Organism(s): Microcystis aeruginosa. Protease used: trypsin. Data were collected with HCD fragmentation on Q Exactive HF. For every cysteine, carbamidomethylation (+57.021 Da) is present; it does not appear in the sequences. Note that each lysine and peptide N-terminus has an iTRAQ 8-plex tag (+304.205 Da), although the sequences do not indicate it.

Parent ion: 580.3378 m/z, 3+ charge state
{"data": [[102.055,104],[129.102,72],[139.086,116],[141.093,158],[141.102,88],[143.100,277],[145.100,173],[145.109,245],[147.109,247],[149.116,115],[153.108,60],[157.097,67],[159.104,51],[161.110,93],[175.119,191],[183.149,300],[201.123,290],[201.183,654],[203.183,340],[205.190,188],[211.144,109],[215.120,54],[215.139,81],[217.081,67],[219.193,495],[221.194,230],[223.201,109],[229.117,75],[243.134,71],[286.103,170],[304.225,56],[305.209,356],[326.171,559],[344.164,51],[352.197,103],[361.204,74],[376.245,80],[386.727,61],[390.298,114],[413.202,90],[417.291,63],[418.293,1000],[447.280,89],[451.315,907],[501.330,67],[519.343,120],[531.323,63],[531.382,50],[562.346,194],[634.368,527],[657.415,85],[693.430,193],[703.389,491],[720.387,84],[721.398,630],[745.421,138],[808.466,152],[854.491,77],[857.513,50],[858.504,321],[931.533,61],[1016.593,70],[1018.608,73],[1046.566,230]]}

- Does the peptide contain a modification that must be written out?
  Modifications to report: none.

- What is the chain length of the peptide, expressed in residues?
  10 amino acid residues.

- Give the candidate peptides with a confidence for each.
    ITDSPLDLEK - 99%

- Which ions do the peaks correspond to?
  451.315  y1
808.466  y4
1018.608  y6
418.293  b1
519.343  b2
634.368  b3
721.398  b4
931.533  b6
1046.566  b7
562.346  y2-18
501.330  b2-18
703.389  b4-18
390.298  a1
326.171  internal PLD
413.202  internal DSPL
102.055  imm E
305.209  cleaved tag

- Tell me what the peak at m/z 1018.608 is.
  The ion at m/z 1018.608 is y6, corresponding to the last 6 residues (PLDLEK), charge 1+.

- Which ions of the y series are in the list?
  y1, y4 and y6.

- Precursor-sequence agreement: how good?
  Calculated m/z 580.3397 implies an error of -3.3 ppm.